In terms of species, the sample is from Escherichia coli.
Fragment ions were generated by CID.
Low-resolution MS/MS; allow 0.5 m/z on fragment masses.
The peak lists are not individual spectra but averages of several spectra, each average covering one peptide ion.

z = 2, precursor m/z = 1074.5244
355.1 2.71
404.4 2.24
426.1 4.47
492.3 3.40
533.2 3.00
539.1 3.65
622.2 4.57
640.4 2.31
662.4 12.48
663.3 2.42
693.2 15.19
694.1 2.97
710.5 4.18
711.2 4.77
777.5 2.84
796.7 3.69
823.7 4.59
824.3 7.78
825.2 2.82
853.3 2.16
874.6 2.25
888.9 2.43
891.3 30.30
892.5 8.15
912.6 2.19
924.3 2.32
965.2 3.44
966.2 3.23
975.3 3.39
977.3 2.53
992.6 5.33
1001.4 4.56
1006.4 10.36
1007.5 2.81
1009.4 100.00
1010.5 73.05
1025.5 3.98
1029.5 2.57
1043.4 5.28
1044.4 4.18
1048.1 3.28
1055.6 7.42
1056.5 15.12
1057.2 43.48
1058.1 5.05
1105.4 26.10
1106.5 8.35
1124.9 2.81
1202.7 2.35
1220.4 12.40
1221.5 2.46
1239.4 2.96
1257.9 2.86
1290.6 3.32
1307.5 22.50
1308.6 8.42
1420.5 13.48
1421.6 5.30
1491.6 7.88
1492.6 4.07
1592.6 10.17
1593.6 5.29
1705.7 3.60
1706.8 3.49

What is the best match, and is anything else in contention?
#1 QATAALTALSDVDNDEETRK	confident, 99%

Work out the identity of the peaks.
* 355.1 = b4-NH3
* 426.1 = b5-NH3
* 533.2 = y4
* 539.1 = b6-NH3
* 662.4 = y5
* 663.3 = y5 iso1
* 824.3 = b9-NH3
* 825.2 = b9-NH3 iso1
* 853.3 = y15^2+
* 888.9 = y16^2+
* 891.3 = y7
* 924.3 = y17^2+
* 1006.4 = y8
* 1007.5 = y8 iso1
* 1025.5 = b11-H2O
* 1043.4 = b11
* 1044.4 = b11 iso1
* 1105.4 = y9
* 1106.5 = y9 iso1
* 1220.4 = y10
* 1221.5 = y10 iso1
* 1307.5 = y11
* 1308.6 = y11 iso1
* 1420.5 = y12
* 1421.6 = y12 iso1
* 1491.6 = y13
* 1492.6 = y13 iso1
* 1592.6 = y14
* 1593.6 = y14 iso1
* 1705.7 = y15
* 1706.8 = y15 iso1

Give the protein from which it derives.
Mechanosensitive channel MscK (mscK, P77338), residues 104 to 123.

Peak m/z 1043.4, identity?
The signal at m/z 1043.4 is annotated b11: the first 11 residues (QATAALTALSD), charge 1+.